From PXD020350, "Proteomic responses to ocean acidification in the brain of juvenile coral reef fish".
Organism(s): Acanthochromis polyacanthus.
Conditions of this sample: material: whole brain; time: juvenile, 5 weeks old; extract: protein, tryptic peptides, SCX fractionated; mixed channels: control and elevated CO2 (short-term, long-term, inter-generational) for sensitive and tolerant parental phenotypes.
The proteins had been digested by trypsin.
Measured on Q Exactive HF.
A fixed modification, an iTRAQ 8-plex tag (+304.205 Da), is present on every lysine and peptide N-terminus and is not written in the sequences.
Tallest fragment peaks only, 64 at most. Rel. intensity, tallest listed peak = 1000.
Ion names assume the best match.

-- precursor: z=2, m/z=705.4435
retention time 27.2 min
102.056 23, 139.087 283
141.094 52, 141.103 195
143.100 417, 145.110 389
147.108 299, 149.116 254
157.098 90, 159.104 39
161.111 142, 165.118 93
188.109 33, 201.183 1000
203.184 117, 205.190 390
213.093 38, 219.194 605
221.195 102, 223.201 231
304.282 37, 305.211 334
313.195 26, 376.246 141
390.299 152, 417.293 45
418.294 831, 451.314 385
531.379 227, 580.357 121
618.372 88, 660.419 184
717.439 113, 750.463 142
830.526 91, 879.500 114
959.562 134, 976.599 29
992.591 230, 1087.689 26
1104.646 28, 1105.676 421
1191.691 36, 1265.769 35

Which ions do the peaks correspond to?
451.314: y1 +K, 580.357: y2 +E, 750.463: y4 +GL, 879.500: y5 +E, 992.591: y6 +L, 418.294: b1 +I, 531.379: b2 +L, 660.419: b3 +E, 717.439: b4 +G, 830.526: b5 +L, 959.562: b6 +E, 390.299: a1, 102.056: immonium E, 305.211: whole tag

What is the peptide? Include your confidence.
ILEGLEK
Reliability: 0.90
Other possibilities: LLEGLEK - 0.05
Leucine and isoleucine cannot be told apart here.

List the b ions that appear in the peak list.
b1, b2, b3, b4, b5 and b6.

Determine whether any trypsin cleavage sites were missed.
None were missed.

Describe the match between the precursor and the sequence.
The expected m/z is 705.4448, making the error -1.9 ppm.

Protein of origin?
Microtubule-associated protein 1Ab (A0A3Q1EYE7), residues 276 to 282 (other genes whose proteins hold it: 1).